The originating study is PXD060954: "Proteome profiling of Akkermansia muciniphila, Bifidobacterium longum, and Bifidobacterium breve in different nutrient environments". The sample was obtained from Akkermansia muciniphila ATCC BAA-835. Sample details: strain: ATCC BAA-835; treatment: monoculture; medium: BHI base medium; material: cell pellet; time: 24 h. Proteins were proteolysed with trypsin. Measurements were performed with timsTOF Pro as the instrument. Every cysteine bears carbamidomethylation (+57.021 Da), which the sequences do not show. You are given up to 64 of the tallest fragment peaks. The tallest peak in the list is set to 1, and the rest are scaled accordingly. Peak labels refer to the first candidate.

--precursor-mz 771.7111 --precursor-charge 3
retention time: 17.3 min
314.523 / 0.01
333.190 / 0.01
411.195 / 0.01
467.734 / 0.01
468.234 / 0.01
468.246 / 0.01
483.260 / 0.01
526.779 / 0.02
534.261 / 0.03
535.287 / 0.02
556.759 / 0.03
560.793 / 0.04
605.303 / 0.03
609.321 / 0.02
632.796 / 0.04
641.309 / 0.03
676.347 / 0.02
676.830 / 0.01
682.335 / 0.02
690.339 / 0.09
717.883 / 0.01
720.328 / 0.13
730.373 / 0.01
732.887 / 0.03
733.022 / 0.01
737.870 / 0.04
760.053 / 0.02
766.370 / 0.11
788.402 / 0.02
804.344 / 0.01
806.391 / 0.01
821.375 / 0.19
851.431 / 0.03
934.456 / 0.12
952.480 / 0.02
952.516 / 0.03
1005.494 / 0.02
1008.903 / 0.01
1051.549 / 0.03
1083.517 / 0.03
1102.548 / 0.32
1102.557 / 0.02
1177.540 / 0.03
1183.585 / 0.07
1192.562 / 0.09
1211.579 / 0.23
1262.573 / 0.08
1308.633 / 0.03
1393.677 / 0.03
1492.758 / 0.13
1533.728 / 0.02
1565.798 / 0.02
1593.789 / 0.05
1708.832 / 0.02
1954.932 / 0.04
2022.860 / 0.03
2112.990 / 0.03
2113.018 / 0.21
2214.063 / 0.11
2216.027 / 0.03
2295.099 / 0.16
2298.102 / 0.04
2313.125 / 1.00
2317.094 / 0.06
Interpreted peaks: y(2) +WK at 333.190 | y(4) +SN at 534.261 | y(5) +A at 605.303 | y(6) +D at 720.328 | y(7) +T at 821.375 | y(7)^2 at 411.195 | y(8) +L at 934.456 | y(8)^2 at 467.734 | y(9) +A at 1005.494 | y(10) +P at 1102.557 | y(11) +C at 1262.573 | y(14) +SIA at 1533.728 | y(18) at 1954.932 | y(20) +GT at 2113.018 | y(21) +T at 2214.063 | b(11) at 1051.549 | b(12) +C at 1211.579 | b(13) +P at 1308.633 | b(14)^2 +A at 690.339 | b(15) +L at 1492.758 | b(16) +T at 1593.789 | b(17) +D at 1708.832 | y(7)-17 at 804.344 | b(15)-18^2 at 737.870 | b(16)-18^2 at 788.402 | a(12) at 1183.585 | a(16) at 1565.798 | precursor at 2313.125
First choice: VTGTGNIHSIACPALTDASNWK
Confidence in the match: 99%
Molecular formula: C99H157N29O33S; Monoisotopic mass: 2312.1219 Da; Matched intensity: 67%; Cleavages seen: 13 of 21; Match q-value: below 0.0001; Protein match: TPR repeat-containing protein (Amuc_1776, B2UMN8); Organism: Akkermansia muciniphila; Neutral mass: 2312.111 Da